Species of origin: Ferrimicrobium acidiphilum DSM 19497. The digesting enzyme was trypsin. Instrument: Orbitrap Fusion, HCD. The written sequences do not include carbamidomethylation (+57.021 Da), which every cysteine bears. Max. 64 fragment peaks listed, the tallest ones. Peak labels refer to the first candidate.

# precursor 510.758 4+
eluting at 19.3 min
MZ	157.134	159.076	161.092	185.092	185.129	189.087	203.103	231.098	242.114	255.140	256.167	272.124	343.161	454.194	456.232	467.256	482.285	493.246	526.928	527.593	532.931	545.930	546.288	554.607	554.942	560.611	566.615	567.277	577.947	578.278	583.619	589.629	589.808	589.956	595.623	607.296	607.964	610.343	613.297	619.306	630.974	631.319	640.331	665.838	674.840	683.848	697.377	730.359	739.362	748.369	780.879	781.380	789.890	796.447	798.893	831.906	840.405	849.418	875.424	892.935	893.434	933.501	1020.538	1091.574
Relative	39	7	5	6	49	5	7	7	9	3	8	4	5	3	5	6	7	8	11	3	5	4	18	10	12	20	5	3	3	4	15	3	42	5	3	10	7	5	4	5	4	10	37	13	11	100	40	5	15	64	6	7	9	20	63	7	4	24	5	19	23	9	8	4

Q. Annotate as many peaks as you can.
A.
482.285: y4
610.343: y5
697.377: y6
796.447: y7
933.501: y8
467.256: y8++
1020.538: y9
1091.574: y10
546.288: y10++
589.808: y11++
640.331: y12++
683.848: y13++
456.232: y13+++
748.369: y14++
798.893: y15++
532.931: y15+++
849.418: y16++
566.615: y16+++
892.935: y17++
595.623: y17+++
619.306: y18+++
185.129: b2
256.167: b3
674.840: y13-H2O++
739.362: y14-H2O++
789.890: y15-H2O++
840.405: y16-H2O++
157.134: a2
159.076: AS internal
161.092: ST-CO internal
185.092: TT-H2O internal
189.087: ST internal
203.103: TT internal
231.098: TE internal
893.434: y17++ M+1

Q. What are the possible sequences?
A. LAASTTESTSASHVSQGHLR, 0.99

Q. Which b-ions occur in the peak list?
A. b2 and b3.

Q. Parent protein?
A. Cobyric acid synthase (cobQ2, A0A0D8FTU4), residues 248 to 267.

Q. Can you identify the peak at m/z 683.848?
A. Peak at m/z 683.848, assigned y13++: the last 13 residues (STSASHVSQGHLR), charge 2+.